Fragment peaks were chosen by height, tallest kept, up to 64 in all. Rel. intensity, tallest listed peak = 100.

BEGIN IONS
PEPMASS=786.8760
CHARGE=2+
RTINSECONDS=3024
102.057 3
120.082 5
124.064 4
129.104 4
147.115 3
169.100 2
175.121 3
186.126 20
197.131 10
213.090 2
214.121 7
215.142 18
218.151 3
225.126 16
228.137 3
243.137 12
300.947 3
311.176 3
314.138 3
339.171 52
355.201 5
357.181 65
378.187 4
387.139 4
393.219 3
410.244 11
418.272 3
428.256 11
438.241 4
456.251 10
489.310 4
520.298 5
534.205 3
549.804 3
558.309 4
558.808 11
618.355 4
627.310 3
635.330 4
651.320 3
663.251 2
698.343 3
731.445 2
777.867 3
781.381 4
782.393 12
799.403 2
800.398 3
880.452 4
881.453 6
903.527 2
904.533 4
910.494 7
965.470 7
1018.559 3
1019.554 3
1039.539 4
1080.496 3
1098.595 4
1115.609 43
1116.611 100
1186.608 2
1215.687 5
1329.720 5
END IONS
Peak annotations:
102.057: immonium E
120.082: immonium F
175.121: y1
387.139: b3
520.298: y4
534.205: b4
635.330: y5
651.320: y10^2
663.251: b5
777.867: precursor-H2O^2
782.393: y6
910.494: y7
1039.539: y8
1186.608: y9
Best hit: C[Pyro-carbamidomethyl]KDFEKFDIMTR, 0.40; or none of these, 0.60
Observed mass: 1571.737 Da

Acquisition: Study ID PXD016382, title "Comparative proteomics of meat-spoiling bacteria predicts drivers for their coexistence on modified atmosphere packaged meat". Peptides were produced with trypsin as the protease. Fragment spectra were generated by HCD and measured on Q Exactive HF-X.